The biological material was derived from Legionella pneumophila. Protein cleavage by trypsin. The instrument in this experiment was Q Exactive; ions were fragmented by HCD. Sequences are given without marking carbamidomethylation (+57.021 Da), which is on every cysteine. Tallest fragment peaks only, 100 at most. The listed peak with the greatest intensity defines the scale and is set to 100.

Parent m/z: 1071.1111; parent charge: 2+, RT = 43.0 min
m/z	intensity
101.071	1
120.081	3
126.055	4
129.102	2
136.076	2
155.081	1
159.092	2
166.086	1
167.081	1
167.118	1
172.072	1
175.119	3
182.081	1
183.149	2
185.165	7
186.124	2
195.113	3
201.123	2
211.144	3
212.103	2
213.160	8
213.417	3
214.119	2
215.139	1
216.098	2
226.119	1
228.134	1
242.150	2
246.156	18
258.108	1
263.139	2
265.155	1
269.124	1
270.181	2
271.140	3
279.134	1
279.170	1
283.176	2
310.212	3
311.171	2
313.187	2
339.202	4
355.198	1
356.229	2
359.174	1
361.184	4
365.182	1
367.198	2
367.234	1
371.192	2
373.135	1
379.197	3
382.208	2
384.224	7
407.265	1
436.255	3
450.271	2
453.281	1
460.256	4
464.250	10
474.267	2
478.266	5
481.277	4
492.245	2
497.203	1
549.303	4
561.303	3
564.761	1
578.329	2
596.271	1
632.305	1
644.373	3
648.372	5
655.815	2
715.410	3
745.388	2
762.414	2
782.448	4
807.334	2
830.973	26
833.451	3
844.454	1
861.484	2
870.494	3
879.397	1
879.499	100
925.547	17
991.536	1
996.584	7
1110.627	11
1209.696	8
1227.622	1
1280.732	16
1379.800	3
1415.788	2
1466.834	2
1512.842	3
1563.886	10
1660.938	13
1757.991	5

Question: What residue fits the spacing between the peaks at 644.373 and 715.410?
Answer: Delta = 71.037; match: alanine (A) (residue mass 71.037).

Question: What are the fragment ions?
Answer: 167.118 [internal PP-CO]; 172.072 [internal GN]; 175.119 [y1]; 183.149 [internal PI-CO]; 185.165 [a2]; 186.124 [internal VN-CO]; 195.113 [internal PP]; 211.144 [internal PI]; 212.103 [internal NP]; 213.160 [b2]; 214.119 [internal VN]; 242.150 [internal IAG]; 246.156 [y2]; 269.124 [internal GNP]; 270.181 [b3]; 271.140 [internal VGN]; 339.202 [internal PIAG]; 355.198 [internal PSVA]; 356.229 [a4]; 361.184 [y3]; 367.198 [b4-NH3]; 379.197 [internal PPPS]; 382.208 [internal VNAP]; 384.224 [b4]; 453.281 [a5]; 464.250 [b5-NH3]; 474.267 [y4]; 478.266 [internal PPPSV]; 481.277 [b5]; 549.303 [internal PPPSVA]; 561.303 [b6-NH3]; 578.329 [b6]; 644.373 [y6]; 715.410 [y7]; 745.388 [b8-NH3]; 762.414 [b8]; 782.448 [y16^2]; 830.973 [y17^2]; 844.454 [b9-NH3]; 861.484 [b9]; 870.494 [y18-H2O^2]; 879.499 [y18^2]; 925.547 [y9]; 996.584 [y10]; 1110.627 [y11]; 1209.696 [y12]; 1280.732 [y13]; 1379.800 [y14]; 1466.834 [y15]; 1563.886 [y16]; 1660.938 [y17]; 1757.991 [y18]

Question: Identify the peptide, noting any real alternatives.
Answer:
1) LVGNPPPSVAVNAPIAGIIDAR, confident

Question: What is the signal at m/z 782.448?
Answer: The ion observed at m/z 782.448 is y16^2. It represents the last 16 residues (PSVAVNAPIAGIIDAR), charge 2+.

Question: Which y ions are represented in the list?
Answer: y1, y2, y3, y4, y6, y7, y9, y10, y11, y12, y13, y14, y15, y16, y17 and y18.

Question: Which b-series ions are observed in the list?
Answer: b2, b3, b4, b5, b6, b8 and b9.

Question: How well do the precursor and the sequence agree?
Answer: Theoretical m/z 1071.1075; mass error +3.4 ppm.